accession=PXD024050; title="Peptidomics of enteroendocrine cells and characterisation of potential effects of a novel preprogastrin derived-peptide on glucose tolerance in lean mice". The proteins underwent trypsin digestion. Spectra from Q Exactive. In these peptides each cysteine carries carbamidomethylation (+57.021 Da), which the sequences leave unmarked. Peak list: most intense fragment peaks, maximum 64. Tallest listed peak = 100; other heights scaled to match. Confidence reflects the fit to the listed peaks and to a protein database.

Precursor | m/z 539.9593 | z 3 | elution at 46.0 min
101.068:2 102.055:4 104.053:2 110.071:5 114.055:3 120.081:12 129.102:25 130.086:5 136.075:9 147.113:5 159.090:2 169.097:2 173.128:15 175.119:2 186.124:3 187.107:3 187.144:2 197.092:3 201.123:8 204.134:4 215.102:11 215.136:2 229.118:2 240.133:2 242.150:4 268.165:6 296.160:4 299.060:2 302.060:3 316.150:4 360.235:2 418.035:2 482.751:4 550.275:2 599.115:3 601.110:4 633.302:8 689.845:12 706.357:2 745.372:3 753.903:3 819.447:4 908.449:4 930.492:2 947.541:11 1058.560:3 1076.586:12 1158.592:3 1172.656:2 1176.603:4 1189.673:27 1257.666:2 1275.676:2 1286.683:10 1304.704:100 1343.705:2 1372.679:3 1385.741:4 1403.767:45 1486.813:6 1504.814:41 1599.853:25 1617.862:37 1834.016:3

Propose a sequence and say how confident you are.
#1 [Acetyl]-ATVDLEKLRMSGAGK	0.99

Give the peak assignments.
y(12) 1304.70, y(13) 1403.77, y(14) 1504.81, prec 1617.86, y(11) 1189.67, y(1)-H2O 129.10, internal-TV-CO 173.13, y(10) 1076.59, y(9) 947.54, b(2) 215.10, b(11) 1286.68, internal-TV 201.12, y(14)-H2O 1486.81, y(1)-NH3 130.09, y(1) 147.11, y(13)-H2O 1385.74, y(8) 819.45, imm(E) 102.06, b(3)-H2O 296.16, y(2) 204.13, internal-TVD 316.15, b(1) 114.06, b(2)-H2O 197.09, y(2)-H2O 186.12, a(2) 187.11, y(7) 706.36, b(12) 1343.71, internal-DL 229.12, y(11)-NH3 1172.66, imm(M) 104.05

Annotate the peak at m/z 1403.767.
The peak at m/z 1403.767 is assigned to y(13), which represents the last 13 residues (VDLEKLRMSGAGK), charge 1+.

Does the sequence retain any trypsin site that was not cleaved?
2 altogether: after K7 and R9.

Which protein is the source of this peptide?
ATP-dependent 6-phosphofructokinase, liver type (Pfkl, P12382), residues 2 to 16.